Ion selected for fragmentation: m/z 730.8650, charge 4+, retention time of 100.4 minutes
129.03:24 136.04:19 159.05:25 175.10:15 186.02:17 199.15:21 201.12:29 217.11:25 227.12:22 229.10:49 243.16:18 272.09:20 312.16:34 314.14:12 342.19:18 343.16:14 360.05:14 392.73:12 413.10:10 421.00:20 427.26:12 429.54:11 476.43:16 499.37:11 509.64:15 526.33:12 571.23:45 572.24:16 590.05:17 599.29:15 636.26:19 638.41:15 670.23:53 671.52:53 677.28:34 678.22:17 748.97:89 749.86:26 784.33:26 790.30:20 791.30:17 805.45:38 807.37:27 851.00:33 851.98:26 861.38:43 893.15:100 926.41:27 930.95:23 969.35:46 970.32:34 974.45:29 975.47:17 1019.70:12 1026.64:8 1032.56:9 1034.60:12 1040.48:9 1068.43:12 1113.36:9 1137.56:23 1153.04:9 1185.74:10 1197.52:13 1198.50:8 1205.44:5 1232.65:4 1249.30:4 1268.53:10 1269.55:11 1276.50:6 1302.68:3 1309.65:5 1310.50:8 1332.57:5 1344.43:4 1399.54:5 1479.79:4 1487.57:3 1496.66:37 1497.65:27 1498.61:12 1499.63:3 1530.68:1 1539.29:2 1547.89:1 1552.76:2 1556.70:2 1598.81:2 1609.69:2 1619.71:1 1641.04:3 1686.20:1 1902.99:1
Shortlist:
1. DRPMAVNGQVEILPMMYLALSYDHR with an M+1 precursor	90%
Modifications: none | Chemical formula: C128H203N35O37S3 | Theoretical neutral mass: 2918.4241 Da | Explained intensity: 51% | Observed mass: 2919.431 Da (M+1 peak) | Order not fixed by the main ion series: D1-R2, G8-Q9, S21-Y22
What each peak is: 748.97 -> y12²⁺, 670.23 -> b6, 969.35 -> b9, 571.23 -> b5, 861.38 -> y7, 805.45 -> y13²⁺, 1496.66 -> y12, 312.16 -> y2, 677.28 -> y5, 970.32 -> b9 iso1, 851.00 -> y22³⁺, 974.45 -> y8, 926.41 -> y15²⁺, 807.37 -> y21³⁺, 1497.65 -> y12 iso1, 784.33 -> b7, 1137.56 -> y9, 272.09 -> b2, 790.30 -> y6, 136.04 -> immonium Y, 975.47 -> y8 iso1, 678.22 -> y5 iso1, 175.10 -> y1, 599.29 -> b11²⁺, 1197.52 -> b11, 1068.43 -> b10 or y18²⁺, 392.73 -> b7²⁺, 427.26 -> y3, 1268.53 -> y10, 1040.48 -> a10 or y17²⁺, 1310.50 -> b12, 1198.50 -> b11 iso1, 1276.50 -> y22²⁺, 1399.54 -> y11, 1609.69 -> y13

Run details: Cleaved with trypsin. MS/MS on Orbitrap Fusion, fragmentation by HCD. Fragments were measured at unit resolution, so match them within 0.5 m/z.